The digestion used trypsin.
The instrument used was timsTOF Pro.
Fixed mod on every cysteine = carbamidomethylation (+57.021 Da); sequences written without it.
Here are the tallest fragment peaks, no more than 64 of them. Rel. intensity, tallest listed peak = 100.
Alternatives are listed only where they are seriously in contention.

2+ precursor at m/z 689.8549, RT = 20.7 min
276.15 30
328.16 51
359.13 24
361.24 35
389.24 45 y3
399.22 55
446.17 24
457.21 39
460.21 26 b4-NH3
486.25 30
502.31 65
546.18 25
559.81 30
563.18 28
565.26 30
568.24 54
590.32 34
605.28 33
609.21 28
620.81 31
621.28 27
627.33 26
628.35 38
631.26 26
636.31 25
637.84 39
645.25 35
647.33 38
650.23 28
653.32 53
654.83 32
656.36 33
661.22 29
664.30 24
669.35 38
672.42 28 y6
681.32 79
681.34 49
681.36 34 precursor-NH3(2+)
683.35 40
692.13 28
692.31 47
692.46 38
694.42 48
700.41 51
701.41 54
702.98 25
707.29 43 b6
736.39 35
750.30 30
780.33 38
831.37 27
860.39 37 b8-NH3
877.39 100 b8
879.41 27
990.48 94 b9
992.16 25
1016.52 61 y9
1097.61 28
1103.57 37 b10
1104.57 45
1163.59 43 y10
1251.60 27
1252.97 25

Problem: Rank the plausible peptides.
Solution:
1. KSFNDDAVLIEK (0.99)

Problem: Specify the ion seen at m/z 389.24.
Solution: You are looking at y3 at m/z 389.24, which corresponds to the last 3 residues (IEK), charge 1+.

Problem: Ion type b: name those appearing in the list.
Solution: b6, b8, b9 and b10.